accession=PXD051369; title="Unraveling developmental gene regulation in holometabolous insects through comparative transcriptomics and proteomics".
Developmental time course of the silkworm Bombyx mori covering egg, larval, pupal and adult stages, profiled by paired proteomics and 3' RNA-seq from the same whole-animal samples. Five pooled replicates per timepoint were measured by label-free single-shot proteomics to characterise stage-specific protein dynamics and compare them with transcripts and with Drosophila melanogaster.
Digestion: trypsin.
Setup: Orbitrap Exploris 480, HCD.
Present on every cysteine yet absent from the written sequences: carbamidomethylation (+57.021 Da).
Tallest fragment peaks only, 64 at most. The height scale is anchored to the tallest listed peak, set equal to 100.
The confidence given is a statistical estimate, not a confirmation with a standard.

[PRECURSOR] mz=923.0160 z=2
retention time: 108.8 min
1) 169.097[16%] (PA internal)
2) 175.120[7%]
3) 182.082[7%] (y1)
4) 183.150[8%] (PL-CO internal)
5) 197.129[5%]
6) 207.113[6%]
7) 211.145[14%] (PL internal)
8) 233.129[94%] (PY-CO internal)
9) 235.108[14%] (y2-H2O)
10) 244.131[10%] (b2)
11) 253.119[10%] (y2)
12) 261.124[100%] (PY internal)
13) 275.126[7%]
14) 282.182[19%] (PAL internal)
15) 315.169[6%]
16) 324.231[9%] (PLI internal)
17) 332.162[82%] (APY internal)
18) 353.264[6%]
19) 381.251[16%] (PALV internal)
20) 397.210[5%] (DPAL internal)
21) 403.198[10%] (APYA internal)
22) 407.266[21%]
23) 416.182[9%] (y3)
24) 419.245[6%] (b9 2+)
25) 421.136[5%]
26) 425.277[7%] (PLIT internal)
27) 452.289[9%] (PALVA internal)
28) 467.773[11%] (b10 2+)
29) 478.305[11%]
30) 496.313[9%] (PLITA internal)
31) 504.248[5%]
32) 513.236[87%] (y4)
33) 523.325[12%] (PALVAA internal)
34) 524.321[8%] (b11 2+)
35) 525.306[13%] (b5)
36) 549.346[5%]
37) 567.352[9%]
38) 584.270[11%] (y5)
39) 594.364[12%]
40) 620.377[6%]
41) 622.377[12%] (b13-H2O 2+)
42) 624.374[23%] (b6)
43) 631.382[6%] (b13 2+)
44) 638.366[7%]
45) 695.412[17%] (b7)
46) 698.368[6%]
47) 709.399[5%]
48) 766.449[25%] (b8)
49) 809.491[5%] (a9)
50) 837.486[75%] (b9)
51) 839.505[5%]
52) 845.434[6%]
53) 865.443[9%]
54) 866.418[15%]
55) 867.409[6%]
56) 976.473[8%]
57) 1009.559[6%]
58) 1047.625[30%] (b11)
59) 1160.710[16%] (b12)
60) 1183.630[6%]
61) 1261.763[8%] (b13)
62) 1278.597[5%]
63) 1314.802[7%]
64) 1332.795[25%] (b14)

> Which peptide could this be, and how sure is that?
KDPALVAAAPLITAPYAY
Assignment confidence: 99%
Competing matches: none

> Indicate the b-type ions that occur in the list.
b2, b5, b6, b7, b8, b9, b10, b11, b12, b13 and b14.